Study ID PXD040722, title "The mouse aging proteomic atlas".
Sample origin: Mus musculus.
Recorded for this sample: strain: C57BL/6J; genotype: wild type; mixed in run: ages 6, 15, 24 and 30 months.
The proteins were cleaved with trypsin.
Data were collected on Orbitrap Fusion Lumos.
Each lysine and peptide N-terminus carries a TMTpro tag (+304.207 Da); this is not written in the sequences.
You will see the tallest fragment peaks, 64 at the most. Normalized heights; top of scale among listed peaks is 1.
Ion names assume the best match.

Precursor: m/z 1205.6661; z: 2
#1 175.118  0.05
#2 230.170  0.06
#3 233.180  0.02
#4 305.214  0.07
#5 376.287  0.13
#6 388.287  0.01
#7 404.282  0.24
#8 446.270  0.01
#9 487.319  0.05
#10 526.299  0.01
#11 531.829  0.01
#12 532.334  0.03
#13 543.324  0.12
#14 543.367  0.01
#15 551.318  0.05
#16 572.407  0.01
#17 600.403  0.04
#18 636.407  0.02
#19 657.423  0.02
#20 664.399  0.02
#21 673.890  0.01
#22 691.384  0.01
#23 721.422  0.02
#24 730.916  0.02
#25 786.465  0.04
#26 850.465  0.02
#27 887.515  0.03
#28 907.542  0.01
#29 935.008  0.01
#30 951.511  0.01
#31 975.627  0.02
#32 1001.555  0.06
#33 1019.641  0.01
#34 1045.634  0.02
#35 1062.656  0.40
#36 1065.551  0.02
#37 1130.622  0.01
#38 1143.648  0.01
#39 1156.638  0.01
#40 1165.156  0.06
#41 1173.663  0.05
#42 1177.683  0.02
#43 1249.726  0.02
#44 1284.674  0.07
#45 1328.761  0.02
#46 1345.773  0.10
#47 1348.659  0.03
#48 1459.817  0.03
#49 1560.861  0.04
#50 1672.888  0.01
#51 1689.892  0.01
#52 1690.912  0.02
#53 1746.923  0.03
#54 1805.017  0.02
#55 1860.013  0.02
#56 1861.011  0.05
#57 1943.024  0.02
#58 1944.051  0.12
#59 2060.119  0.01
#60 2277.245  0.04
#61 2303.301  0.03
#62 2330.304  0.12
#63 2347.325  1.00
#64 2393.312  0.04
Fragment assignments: y1+ +R 175.118, y4+ +GTI 446.270, y5+ +P 543.324, y6+ +K 975.627, y7+ +S 1062.656, y8+ +D 1177.683, y10+ +PA 1345.773, y11+ +N 1459.817, y12+ +T 1560.861, y13+ +E 1689.892, y14+ +G 1746.923, y15+ +L 1860.013, b1+ +V 404.282, b2+ +M(+15.99) 551.318, b3+ +L 664.399, b4+ +G 721.422, b5+ +E 850.465, b6+ +T 951.511, b7+ +N 1065.551, b10+ +PAD 1348.659, y5-NH3+ 526.299, y7-NH3+ 1045.634, y13-NH3+ 1672.888, b2-CH4SO+ 487.319, b3-CH4SO+ 600.403, b4-CH4SO+ 657.423, b5-CH4SO+ 786.465, b6-CH4SO+ 887.515, b7-CH4SO+ 1001.555, b10-CH4SO+ 1284.674, a1+ 376.287, a3+ 636.407, prec-CH4SO++ 1173.663, tag ion 305.214
Putative peptide: VM(+15.99)LGETNPADSKPGTIR
ID confidence: 0.99
Formula: C91[13C]14H178N24[15N]4O33S | Precursor mass error: -0.3 ppm | Cleavages seen: 13 of 16 | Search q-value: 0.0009 | Order not fixed by the main ion series: P8-A9, G14-I16